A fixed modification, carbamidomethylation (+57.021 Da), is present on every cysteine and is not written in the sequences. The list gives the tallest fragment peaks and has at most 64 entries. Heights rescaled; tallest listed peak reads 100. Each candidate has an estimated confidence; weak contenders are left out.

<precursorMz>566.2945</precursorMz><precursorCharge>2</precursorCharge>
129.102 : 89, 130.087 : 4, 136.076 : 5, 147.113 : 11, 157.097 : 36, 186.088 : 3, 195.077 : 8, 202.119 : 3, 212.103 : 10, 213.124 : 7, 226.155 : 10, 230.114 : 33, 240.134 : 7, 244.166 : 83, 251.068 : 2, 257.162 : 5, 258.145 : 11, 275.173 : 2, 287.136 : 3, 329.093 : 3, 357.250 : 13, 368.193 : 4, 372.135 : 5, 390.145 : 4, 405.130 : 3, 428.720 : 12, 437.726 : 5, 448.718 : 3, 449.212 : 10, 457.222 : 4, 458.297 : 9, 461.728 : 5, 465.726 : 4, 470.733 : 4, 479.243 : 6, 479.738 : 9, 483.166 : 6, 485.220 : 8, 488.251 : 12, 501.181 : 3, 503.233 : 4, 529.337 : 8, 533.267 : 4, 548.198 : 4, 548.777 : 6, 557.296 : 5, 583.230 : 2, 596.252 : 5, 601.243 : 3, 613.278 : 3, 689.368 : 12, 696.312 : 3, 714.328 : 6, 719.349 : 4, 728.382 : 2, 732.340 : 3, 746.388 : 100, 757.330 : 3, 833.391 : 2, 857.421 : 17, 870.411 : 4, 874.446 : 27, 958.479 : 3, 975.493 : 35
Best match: GVTQGCATLPK
Estimated confidence: high
Chemical formula: C47H82N14O16S | Calculated monoisotopic mass: 1130.5754 Da | Share of listed intensity explained: 81% | Bonds covered: 9 of 10 | Protein match: DNA, SC038 (AO090038000420, Q2U2K5) | Precursor neutral mass: 1130.574 Da | Stretches of unproven order: G1-V2
Annotation: a2 (129.10) | y1-NH3 (130.09) | y1 (147.11) | b2 (157.10) | internal QG (186.09) | internal TQ-CO (202.12) | internal TQ-H2O (212.10) | y2-H2O (226.16) | internal TQ (230.11) | b3-H2O (240.13) | y2 (244.17) | b3 (258.15) | internal TQG (287.14) | y3 (357.25) | b4-H2O (368.19) | internal GCAT (390.15) | y8-H2O++ (428.72) | y8++ (437.73) | y4 (458.30) | y9-H2O++ (479.24) | y9-NH3++ (479.74) | y9++ (488.25) | y5 (529.34) | prec-H2O++ (557.30) | y6 (689.37) | y7-H2O (728.38) | y7 (746.39) | b8-H2O (757.33) | y8-NH3 (857.42) | b9-H2O (870.41) | y8 (874.45) | y9 (975.49)

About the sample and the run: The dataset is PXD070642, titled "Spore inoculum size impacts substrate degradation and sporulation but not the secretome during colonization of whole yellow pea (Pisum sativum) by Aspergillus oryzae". The study's record names Lathyrus oleraceus and Aspergillus oryzae RIB40. Experimental condition: material: aqueous extract of colonized pea; time: 7 days; medium: whole yellow pea (solid-state fermentation). Peptides were produced with trypsin as the protease. Run on Orbitrap Exploris 480.